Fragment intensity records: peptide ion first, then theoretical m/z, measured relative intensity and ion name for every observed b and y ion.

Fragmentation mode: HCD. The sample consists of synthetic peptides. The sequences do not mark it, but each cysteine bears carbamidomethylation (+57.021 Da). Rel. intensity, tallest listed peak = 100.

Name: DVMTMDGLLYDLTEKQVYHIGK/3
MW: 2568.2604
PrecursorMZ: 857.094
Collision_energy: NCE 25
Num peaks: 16
147.113 4 y(1)
215.103 42 b(2)
317.218 3 y(3)
346.143 10 b(3)
447.191 17 b(4)
454.277 3 y(4)
578.231 4 b(5)
797.417 9 y(13)²⁺
853.959 17 y(14)²⁺
910.501 5 y(15)²⁺
939.012 31 y(16)²⁺
996.525 58 y(17)²⁺
1062.046 60 y(18)²⁺
1112.570 100 y(19)²⁺
1178.090 64 y(20)²⁺
1202.653 3 y(10)

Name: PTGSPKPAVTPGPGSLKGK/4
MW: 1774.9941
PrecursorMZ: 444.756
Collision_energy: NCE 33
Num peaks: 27
147.113 42 y(1)
197.127 9 y(6)³⁺
199.108 40 b(2)
204.134 18 y(2)
256.129 13 b(3)
280.836 5 y(9)³⁺
332.229 15 y(3)
343.161 33 b(4)
343.713 100 y(7)²⁺
368.703 9 b(8)²⁺
372.224 9 y(8)²⁺
418.237 27 b(9)²⁺
420.751 59 y(9)²⁺
468.761 44 b(10)²⁺
471.274 17 y(10)²⁺
532.345 21 y(5)
545.798 20 b(12)²⁺
568.309 17 b(6)
589.367 64 y(6)
604.854 11 y(13)²⁺
686.420 47 y(7)
743.441 42 y(8)
789.454 7 y(17)²⁺
835.467 12 b(9)
840.494 46 y(9)
936.515 14 b(10)
941.541 9 y(10)

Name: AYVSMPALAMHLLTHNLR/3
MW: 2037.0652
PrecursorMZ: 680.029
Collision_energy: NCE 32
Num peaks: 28
175.119 4 y(1)
235.108 57 b(2)
288.203 2 y(2)
334.176 8 b(3)
402.246 3 y(3)
421.208 6 b(4)
433.764 1 y(7)²⁺
502.293 6 y(8)²⁺
539.305 8 y(4)
552.249 1 b(5)
567.814 4 y(9)²⁺
603.332 6 y(10)²⁺
640.353 13 y(5)
659.874 8 y(11)²⁺
695.393 6 y(12)²⁺
743.919 100 y(13)²⁺
753.437 18 y(6)
809.439 14 y(14)²⁺
852.955 36 y(15)²⁺
866.521 16 y(7)
902.490 20 y(16)²⁺
984.021 1 y(17)²⁺
1003.580 22 y(8)
1134.620 12 y(9)
1205.657 11 y(10)
1318.741 3 y(11)
1389.778 2 y(12)
1486.831 4 y(13)

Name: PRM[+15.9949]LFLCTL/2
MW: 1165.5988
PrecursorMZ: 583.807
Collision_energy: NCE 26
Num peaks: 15
132.102 16 y(1)
233.150 65 y(2)
254.161 6 b(2)
331.178 7 b(5)²⁺
387.720 19 b(6)²⁺
393.180 41 y(3)
467.736 35 b(7)²⁺
506.264 7 y(4)
514.281 12 b(4)
518.259 26 b(8)²⁺
653.333 3 y(5)
661.349 40 b(5)
774.433 100 b(6)
934.464 42 b(7)
1035.511 15 b(8)

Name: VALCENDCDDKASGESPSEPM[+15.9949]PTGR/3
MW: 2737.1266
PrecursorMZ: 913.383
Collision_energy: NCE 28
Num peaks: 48
171.113 67 b(2)
175.119 4 y(1)
232.140 10 y(2)
284.197 27 b(3)
333.188 1 y(3)
337.668 35 y(6)²⁺
430.241 42 y(4)
444.228 12 b(4)
494.232 76 y(9)²⁺
537.748 27 y(10)²⁺
573.270 7 b(5)
577.276 6 y(5)
630.780 2 y(12)²⁺
674.329 100 y(6)
687.313 5 b(6)
696.282 5 b(12)²⁺
739.798 4 b(13)²⁺
768.309 2 b(14)²⁺
773.862 8 y(15)²⁺
802.340 8 b(7)
803.372 13 y(7)
831.375 9 y(16)²⁺
832.830 10 b(15)²⁺
876.346 9 b(16)²⁺
888.889 6 y(17)²⁺
890.404 18 y(8)
924.872 2 b(17)²⁺
968.388 2 b(18)²⁺
968.904 14 y(18)²⁺
987.456 86 y(9)
1026.418 13 y(19)²⁺
1074.488 32 y(10)
1077.398 4 b(9)
1083.439 28 y(20)²⁺
1147.960 31 y(21)²⁺
1192.425 6 b(10)
1203.531 6 y(11)
1227.976 40 y(22)²⁺
1260.552 12 y(12)
1284.518 18 y(23)²⁺
1320.036 6 y(24)²⁺
1320.520 9 b(11)
1347.584 12 y(13)
1391.557 4 b(12)
1418.622 7 y(14)
1478.589 3 b(13)
1664.653 4 b(15)
1751.685 4 b(16)